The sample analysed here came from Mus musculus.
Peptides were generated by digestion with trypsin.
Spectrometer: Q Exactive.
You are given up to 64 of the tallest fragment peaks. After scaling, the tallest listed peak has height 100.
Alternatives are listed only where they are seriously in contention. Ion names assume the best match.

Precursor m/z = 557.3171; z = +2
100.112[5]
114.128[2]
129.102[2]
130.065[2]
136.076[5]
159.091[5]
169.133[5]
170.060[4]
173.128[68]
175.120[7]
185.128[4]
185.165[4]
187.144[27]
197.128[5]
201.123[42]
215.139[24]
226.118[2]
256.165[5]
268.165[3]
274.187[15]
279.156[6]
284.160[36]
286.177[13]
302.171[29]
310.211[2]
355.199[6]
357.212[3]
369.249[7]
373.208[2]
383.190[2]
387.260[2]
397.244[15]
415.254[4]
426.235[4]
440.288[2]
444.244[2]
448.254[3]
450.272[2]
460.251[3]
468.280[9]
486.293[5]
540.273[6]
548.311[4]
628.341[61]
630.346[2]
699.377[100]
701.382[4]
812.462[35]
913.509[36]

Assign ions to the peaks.
175.120 [y1 +R], 274.187 [y2 +V], 460.251 [y4 +GE], 279.156 [y5^2 +P], 628.341 [y6 +A], 699.377 [y7 +A], 812.462 [y8 +L], 913.509 [y9 +T], 201.123 [b2 +SL], 302.171 [b3 +T], 415.254 [b4 +L], 486.293 [b5 +A], 540.273 [y5-17], 448.254 [y9-18^2], 284.160 [b3-18], 397.244 [b4-18], 468.280 [b5-18], 173.128 [a2], 387.260 [a4], 548.311 [precursor-18^2], 185.128 [int(LA)], 187.144 [int(LT-28)], 197.128 [int(LT-18)], 215.139 [int(LT)], 226.118 [int(APG)], 256.165 [int(LAA)], 268.165 [int(TLA-18)], 286.177 [int(TLA)], 357.212 [int(TLAA)], 383.190 [int(PGEV)]

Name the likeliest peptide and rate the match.
SLTLAAPGEVR (near certain, 99%)

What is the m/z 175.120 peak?
For m/z 175.120, the assignment is y1: the last residue (R), charge 1+.

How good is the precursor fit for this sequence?
Referenced to the computed m/z of 557.3168, the error is +0.6 ppm.